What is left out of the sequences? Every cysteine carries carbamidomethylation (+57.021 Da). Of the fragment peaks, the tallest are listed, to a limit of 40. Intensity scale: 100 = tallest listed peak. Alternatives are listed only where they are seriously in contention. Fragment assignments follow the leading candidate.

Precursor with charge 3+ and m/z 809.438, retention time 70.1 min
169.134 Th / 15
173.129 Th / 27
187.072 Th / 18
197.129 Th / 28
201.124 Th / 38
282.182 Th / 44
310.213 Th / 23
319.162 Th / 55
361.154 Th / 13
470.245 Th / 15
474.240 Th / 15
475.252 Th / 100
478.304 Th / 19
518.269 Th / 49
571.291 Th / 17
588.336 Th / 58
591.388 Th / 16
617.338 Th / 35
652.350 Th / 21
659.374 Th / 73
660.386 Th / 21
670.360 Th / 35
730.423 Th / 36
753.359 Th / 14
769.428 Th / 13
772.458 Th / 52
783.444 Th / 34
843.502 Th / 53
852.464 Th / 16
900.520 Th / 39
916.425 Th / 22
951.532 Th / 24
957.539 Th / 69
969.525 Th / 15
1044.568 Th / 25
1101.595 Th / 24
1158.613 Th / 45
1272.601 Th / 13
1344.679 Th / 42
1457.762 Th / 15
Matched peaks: {"169.13": "int VP-CO", "173.13": "a2", "187.07": "int GE", "197.13": "int VP", "201.12": "b2", "282.18": "b3-H2O", "310.21": "int PVI", "319.16": "y3", "361.15": "int CTV", "470.25": "int PVIC", "474.24": "int VICT", "475.25": "y5", "478.30": "b5-H2O", "571.29": "int PVICT", "588.34": "y6", "591.39": "b6-H2O", "659.37": "y7", "660.39": "y7 isotope", "670.36": "int PVICTV", "769.43": "b7", "772.46": "y8", "843.50": "y9", "852.46": "b8-H2O", "900.52": "y10", "951.53": "b9-H2O", "957.54": "y11", "1044.57": "y12", "1101.60": "y13", "1158.61": "y14", "1344.68": "y16", "1457.76": "y17"}
Putative peptide: LSVPVICTVIGEGGSGGALAIGVGDK, very high, 99%
PTMs: only the fixed ones
Elemental formula: C105H180N28O35S
Theoretical neutral mass: 2425.2887 Da
Cleavages seen: 15 of 25
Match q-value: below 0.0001
Neutral mass: 2425.292 Da
Residues the ladder does not order: L1-S2, V3-C7, T8-V9, G11-E12, G22-V23, G24-K26

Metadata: The sample was obtained from Photorhabdus laumondii. The proteins had been digested by trypsin. Mass spectrometer used: Q Exactive.